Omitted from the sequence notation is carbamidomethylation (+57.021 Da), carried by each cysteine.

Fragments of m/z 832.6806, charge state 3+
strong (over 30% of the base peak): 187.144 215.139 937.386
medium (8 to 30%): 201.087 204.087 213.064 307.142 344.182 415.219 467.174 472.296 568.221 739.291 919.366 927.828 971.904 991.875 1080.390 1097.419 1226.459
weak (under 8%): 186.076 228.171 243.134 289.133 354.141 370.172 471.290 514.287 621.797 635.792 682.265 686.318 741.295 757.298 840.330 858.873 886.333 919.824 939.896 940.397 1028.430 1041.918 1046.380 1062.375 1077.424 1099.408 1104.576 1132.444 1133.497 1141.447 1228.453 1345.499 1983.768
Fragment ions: 307.142 y2 +CK; 467.174 y3 +C; 568.221 y4 +T; 682.265 y5 +N; 739.291 y6 +G; 840.330 y7 +T; 937.386 y8 +P; 1097.419 y9 +C; 1226.459 y10 +E; 927.828 y15(2+); 991.875 y16(2+) +K; 1141.447 y19(2+) +EAV; 215.139 b2 +TL; 344.182 b3 +E; 415.219 b4 +A; 514.287 b5 +V; 635.792 b11(2+); 289.133 y2-H2O; 1080.390 y9-NH3; 1345.499 y11-H2O; 1132.444 y19-H2O(2+); 187.144 a2; 201.087 int. EA; 228.171 int. VK; 243.134 int. LE; 354.141 int. ESH; 370.172 int. PTGN
Suggested sequence: TLEAVKCDESHECPTGNTCCK (99%)
Chemical formula: C97H158N30O39S4 | Theoretical neutral mass: 2495.0185 Da | Precursor mass error: +0.6 ppm | Intensity explained: 75% | Cleavages seen: 14 of 20 | Source protein: Granulins domain-containing protein (DPMN_059675, A0A9D4C4F7) | Organism: Dreissena polymorpha

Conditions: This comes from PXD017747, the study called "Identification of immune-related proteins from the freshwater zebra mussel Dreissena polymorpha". Origin (species): Dreissena polymorpha. Protein cleavage by trypsin. For these measurements the instrument was Q Exactive HF.